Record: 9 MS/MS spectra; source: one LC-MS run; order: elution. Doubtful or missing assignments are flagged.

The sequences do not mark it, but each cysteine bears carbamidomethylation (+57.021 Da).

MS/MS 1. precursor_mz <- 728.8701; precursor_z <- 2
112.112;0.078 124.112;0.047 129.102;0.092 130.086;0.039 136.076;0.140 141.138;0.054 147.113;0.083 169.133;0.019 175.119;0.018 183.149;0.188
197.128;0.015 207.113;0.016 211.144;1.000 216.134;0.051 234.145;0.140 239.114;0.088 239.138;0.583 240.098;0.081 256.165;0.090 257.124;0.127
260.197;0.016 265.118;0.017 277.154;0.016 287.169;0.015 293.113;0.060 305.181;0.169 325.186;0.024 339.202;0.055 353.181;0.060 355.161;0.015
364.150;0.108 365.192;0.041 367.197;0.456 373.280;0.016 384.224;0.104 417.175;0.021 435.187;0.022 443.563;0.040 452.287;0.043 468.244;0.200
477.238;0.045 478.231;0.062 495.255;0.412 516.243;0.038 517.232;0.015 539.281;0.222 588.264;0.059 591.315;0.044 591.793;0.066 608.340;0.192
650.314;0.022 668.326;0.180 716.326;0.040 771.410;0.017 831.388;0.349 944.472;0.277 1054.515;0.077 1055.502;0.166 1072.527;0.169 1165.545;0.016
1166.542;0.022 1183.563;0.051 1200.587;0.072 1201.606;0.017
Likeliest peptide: (ac)-TLQQLYEAYASK [0.99]
Formula: C66H101N15O22; Cleavages seen: 10 of 11; Residues whose order the peaks leave open: T1-L2
Peaks accounted for: y1 147.113; y2 234.145; y3 305.181; y4 468.244; y5 539.281; y6 668.326; y7 831.388; y8 944.472; y9 1072.527; y10 1200.587; y1-H2O 129.102; y1-NH3 130.086; y2-H2O 216.134; y3-H2O 287.169; y6-H2O 650.314; y9-H2O 1054.515; y9-NH3 1055.502; y10-NH3 1183.563; y10-H2O^2 591.793; b2-H2O 239.138; b3-H2O 367.197; b4-H2O 495.255; b5-H2O 608.340; b6-H2O 771.410; int(QQ) 257.124; int(YE-CO) 265.118; int(LY) 277.154; int(YE) 293.113; int(YEA) 364.150; int(EAYA) 435.187; imm(Y) 136.076

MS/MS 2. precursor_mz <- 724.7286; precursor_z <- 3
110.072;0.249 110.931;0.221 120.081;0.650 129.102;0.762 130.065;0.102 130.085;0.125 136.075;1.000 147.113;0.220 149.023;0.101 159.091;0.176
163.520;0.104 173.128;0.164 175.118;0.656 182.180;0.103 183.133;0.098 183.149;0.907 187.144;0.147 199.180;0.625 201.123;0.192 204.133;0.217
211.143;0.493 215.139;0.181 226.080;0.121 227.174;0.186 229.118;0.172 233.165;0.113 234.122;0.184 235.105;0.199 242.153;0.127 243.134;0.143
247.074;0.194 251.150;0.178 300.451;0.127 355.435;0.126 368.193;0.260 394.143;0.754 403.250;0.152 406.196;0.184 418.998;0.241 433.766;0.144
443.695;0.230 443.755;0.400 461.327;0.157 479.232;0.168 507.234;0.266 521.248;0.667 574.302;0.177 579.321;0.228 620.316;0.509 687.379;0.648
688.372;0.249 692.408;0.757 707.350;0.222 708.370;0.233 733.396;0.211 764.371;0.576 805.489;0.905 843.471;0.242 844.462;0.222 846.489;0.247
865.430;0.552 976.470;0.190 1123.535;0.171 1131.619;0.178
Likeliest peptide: LHSLQLLPIYQTGSLTSDGK with an M+1 precursor [0.90]
Formula: C97H159N25O31; Cleavages seen: 12 of 19; Residues whose order the peaks leave open: L1-H2, S3-Q5, P8-Q11, S17-D18
Peaks accounted for: y1 147.113; y2 204.133; y4 406.196; y5 507.234; y6 620.316; y7 707.350; y8 764.371; y9 865.430; b2 251.150; b5 579.321; b6 692.408; b7 805.489; b7^2 403.250; y1-H2O 129.102; y1-NH3 130.085; y10-NH3 976.470; imm(H) 110.072; imm(Y) 136.075

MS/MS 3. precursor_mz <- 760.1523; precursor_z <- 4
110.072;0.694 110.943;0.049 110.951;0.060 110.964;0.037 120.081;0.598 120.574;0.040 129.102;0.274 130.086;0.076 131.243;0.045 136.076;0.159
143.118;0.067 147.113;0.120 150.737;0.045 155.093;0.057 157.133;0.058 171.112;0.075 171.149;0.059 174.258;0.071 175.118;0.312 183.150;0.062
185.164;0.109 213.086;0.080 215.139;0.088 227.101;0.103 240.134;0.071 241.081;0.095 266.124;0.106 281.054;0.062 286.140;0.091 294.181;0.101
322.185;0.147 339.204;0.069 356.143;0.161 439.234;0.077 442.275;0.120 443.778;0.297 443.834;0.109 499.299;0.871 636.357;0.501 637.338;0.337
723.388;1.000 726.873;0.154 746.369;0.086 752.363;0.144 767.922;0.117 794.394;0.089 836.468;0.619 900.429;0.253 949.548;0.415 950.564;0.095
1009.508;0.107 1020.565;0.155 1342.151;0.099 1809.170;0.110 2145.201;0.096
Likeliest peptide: LAHQSWALLHEESPLNNFLLSHGPGIR with an M+1 precursor [0.90]
Formula: C138H210N40O38; Cleavages seen: 11 of 26; Residues whose order the peaks leave open: L1-H3, Q4-A7, H10-S13, P14-F18, P24-I26
Peaks accounted for: y1 175.118; y4 442.275; y5 499.299; y6 636.357; y7 723.388; y8 836.468; y9 949.548; y14^2 767.922; b3 322.185; b7 794.394; b9 1020.565; a2 157.133; int(GI-CO) 143.118; int(GI) 171.112; int(HQ) 266.124; imm(H) 110.072; imm(F) 120.081

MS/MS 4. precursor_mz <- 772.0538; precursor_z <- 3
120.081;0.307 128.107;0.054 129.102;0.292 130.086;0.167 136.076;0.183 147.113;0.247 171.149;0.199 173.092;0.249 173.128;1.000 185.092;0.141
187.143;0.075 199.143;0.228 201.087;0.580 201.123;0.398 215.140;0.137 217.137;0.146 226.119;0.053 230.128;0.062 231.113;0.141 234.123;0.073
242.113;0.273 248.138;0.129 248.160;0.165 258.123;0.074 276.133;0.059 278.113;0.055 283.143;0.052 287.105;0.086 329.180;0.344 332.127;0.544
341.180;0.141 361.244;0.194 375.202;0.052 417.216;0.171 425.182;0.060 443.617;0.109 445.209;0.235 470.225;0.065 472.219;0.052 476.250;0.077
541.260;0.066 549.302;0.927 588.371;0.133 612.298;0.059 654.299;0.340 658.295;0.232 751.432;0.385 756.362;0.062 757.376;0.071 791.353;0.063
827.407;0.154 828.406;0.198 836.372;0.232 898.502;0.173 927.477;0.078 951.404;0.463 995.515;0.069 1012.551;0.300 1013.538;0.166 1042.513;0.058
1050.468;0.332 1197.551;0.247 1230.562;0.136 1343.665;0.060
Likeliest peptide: AEMIIEQNTDGVNFYNILTK with an M+1 precursor [0.90]
Formula: C102H161N25O34S; Cleavages seen: 10 of 19; Residues whose order the peaks leave open: A1-E2, I5-V12, N16-I17
Peaks accounted for: y1 147.113; y2 248.160; y3 361.244; y5 588.371; y6 751.432; y7 898.502; y8 1012.551; b2 201.087; b3 332.127; b4 445.209; y1-H2O 129.102; y1-NH3 130.086; y8-NH3 995.515; a2 173.092; a4 417.216; int(NFY) 425.182; imm(F) 120.081; imm(Y) 136.076

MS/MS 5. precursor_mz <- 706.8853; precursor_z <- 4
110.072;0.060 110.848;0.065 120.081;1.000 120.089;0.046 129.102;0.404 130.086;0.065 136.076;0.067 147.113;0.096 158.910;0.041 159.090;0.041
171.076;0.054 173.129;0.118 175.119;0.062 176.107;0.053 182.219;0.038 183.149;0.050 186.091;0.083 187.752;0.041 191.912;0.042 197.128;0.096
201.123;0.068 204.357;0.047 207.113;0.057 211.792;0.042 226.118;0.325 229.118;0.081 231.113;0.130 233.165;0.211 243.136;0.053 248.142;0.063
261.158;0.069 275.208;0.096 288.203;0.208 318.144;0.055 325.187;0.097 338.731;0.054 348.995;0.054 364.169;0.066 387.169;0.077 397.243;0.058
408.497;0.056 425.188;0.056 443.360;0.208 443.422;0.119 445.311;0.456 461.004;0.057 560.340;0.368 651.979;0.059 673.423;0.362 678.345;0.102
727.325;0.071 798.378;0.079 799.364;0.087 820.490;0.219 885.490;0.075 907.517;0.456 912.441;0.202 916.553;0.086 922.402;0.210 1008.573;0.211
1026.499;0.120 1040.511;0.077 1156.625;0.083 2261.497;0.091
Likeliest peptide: QFQFGHALKPQVSSIFTSFLDGLKK with an M+1 precursor [0.90]
Formula: C133H203N33O35; Cleavages seen: 8 of 24; Residues whose order the peaks leave open: Q1-F16, G22-L23
Peaks accounted for: y1 147.113; y2 275.208; y4 445.311; y5 560.340; y6 673.423; y7 820.490; y8 907.517; y9 1008.573; y1-H2O 129.102; y1-NH3 130.086; b3-NH3 387.169; b6-H2O 727.325; b6-H2O^2 364.169; b7-H2O 798.378; b8-NH3 912.441; a2 248.142; int(SI-CO) 173.129; int(SI) 201.123; int(PQ) 226.118; int(LD) 229.118; int(IF-CO) 233.165; int(IF) 261.158; int(PQV) 325.187; imm(H) 110.072; imm(F) 120.081

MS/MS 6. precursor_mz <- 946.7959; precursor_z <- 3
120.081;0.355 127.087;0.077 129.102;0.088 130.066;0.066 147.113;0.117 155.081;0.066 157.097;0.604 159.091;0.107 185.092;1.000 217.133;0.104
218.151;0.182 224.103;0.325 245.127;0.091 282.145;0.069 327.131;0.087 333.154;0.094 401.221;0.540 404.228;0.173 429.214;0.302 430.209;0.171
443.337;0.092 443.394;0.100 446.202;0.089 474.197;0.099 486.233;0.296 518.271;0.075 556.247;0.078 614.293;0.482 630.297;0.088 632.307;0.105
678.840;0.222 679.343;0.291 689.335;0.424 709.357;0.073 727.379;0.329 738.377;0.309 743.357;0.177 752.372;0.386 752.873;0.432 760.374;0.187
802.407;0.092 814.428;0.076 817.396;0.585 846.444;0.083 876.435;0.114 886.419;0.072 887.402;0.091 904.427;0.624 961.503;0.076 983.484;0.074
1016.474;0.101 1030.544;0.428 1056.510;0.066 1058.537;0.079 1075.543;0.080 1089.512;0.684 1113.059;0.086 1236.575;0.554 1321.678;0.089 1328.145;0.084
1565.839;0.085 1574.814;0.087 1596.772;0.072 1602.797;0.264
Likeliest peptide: (carb)-SGAFGHLFRPDNFIFGQSGAGNNWAK [0.90]
Formula: C129H180N38O36; Cleavages seen: 11 of 25; Residues whose order the peaks leave open: S1-I14, G16-Q17
Peaks accounted for: y1 147.113; y2 218.151; y3 404.228; y4 518.271; y5 632.307; y6 689.335; y7 760.374; y8 817.396; y9 904.427; y11 1089.512; y12 1236.575; b14 1602.797; y1-H2O 129.102; y7-NH3 743.357; y9-H2O 886.419; y9-NH3 887.402; int(PDN) 327.131; int(FGQ) 333.154; int(PDNF) 474.197; imm(F) 120.081; imm(W) 159.091

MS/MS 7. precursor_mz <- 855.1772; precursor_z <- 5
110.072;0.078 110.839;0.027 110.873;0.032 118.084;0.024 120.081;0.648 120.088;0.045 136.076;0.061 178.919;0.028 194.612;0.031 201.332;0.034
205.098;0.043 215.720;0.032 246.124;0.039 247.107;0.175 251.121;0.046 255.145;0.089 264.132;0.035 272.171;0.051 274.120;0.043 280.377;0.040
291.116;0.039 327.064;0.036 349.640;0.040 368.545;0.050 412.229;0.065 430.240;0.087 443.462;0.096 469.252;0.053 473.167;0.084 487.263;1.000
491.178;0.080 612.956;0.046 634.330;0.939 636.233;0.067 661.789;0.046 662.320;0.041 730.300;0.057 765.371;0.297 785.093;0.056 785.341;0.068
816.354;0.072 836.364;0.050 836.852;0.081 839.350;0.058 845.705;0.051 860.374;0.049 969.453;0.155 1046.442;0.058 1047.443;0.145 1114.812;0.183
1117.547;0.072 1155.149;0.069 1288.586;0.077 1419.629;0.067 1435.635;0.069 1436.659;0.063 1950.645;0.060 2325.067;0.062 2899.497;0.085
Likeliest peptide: QYDTYGEEGLKDGHQSSHGDIFSHFFGDFGFMFGGTPR with an M+1 precursor [0.85]
Formula: C193H260N50O60S; Cleavages seen: 10 of 37; Residues whose order the peaks leave open: Q1-D12, G13-S23, H24-F25, G27-F29, G30-F31, G35-T36, P37-R38
Peaks accounted for: y2 272.171; y4 430.240; y5 487.263; y6 634.330; y7 765.371; y9 969.453; y12 1288.586; y13 1435.635; y15^2 860.374; y26^2 1436.659; y2-NH3 255.145; y4-H2O 412.229; y5-H2O 469.252; b2-H2O 274.120; b4-NH3 491.178; a2 264.132; int(FG) 205.098; imm(H) 110.072; imm(F) 120.081; imm(Y) 136.076

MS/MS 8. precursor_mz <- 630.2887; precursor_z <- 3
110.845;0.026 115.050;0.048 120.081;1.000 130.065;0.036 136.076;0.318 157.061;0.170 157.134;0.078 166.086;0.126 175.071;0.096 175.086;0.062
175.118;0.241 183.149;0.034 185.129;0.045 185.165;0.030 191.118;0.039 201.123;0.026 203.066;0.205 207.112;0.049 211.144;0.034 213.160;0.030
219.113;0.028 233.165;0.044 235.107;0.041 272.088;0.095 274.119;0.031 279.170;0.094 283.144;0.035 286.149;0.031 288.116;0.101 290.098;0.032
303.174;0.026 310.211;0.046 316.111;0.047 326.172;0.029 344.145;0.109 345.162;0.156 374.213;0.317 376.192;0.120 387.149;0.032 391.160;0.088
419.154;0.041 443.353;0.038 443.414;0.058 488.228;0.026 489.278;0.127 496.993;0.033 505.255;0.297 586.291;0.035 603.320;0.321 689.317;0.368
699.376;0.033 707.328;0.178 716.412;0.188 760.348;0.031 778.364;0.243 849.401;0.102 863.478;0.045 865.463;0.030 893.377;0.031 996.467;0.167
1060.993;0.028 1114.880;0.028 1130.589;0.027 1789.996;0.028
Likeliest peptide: SDSFLDDIFAAW(ox)MAQR [0.55]; alternatively SDSFLDDIFAAWM(ox)AQR [0.40]
These differ only in where the modification sits.
Peaks accounted for, taking the likeliest candidate: y1 175.118; y2 303.174; y3 374.213; y4 505.255; y5 707.328; y6 778.364; y7 849.401; y8 996.467; b2 203.066; b3 290.098; b8 893.377; y2-NH3 286.149; y4-NH3 488.228; b3-H2O 272.088; b4-H2O 419.154; a2 175.071; int(FA-CO) 191.118; int(SF-CO) 207.112; int(FA) 219.113; int(SF) 235.107; int(AW(ox)) 274.119; int(LDD) 344.145; imm(F) 120.081

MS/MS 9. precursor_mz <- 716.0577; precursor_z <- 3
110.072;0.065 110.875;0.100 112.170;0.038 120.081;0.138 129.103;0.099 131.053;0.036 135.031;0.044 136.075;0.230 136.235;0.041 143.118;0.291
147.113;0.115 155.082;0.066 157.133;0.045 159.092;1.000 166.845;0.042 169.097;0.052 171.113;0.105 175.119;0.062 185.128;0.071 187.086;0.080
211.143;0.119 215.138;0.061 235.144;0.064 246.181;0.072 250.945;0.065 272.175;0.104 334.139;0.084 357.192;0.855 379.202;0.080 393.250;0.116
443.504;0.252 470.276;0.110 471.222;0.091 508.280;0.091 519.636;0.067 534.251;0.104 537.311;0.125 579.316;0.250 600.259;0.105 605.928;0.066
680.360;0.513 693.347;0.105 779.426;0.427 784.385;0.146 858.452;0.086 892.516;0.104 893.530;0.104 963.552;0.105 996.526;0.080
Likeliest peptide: AVWLPGSQTELAIVTADFVK with an M+1 precursor [0.90]
Formula: C100H157N23O29; Cleavages seen: 12 of 19; Residues whose order the peaks leave open: A1-V2, P5-L11
Peaks accounted for: y1 147.113; y2 246.181; y3 393.250; y4 508.280; y5 579.316; y6 680.360; y7 779.426; y8 892.516; y9 963.552; b2 171.113; b3 357.192; b4 470.276; y1-H2O 129.103; a2 143.118; int(PG) 155.082; int(LA-CO) 157.133; int(LA) 185.128; int(LP) 211.143; int(ADF) 334.139; int(PGSQT) 471.222; int(PGSQTE) 600.259; imm(F) 120.081; imm(W) 159.092

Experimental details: This one is from Homo sapiens. Peptides were produced with trypsin as the protease. For these spectra the fragmentation method was HCD.